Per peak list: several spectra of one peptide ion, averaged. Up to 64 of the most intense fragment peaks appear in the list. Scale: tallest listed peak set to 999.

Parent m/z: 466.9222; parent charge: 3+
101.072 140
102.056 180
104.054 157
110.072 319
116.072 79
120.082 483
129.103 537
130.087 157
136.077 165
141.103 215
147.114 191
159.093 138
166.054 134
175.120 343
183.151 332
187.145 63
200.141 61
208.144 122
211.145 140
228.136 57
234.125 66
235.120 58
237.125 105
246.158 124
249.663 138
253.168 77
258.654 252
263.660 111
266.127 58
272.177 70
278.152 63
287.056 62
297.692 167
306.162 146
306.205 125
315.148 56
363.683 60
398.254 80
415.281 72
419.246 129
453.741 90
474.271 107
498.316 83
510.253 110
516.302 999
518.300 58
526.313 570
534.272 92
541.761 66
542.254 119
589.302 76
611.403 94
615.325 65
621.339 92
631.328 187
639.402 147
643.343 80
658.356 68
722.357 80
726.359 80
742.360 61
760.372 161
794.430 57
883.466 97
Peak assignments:
- 175.12: y1 +R
- 306.16: y2 +M
- 419.25: y3 +I
- 516.30: y4 +P
- 258.65: y4^2+
- 631.33: y5 +D
- 760.37: y6 +E
- 643.34: y10^2+
- 398.25: b3 +IRQ
- 526.31: b4 +Q
- 263.66: b4^2+
- 639.40: b5 +I
- 883.47: b7 +ED
- 742.36: y6-18
- 253.17: b2-17
- 498.32: a4
- 611.40: a5
- 101.07: immonium Q
- 102.06: immonium E
- 104.05: immonium M
Interpretation: IRQQIEDPIMR
Reliability: very strong, 99%
Modifications: none
Formula: C59H103N19O18S
Calculated mass: 1397.7449 Da
Bonds covered: 9 of 10
Order not fixed by the main ion series: R2-Q3

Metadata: Material from Escherichia coli was analysed. Fragmentation used: HCD.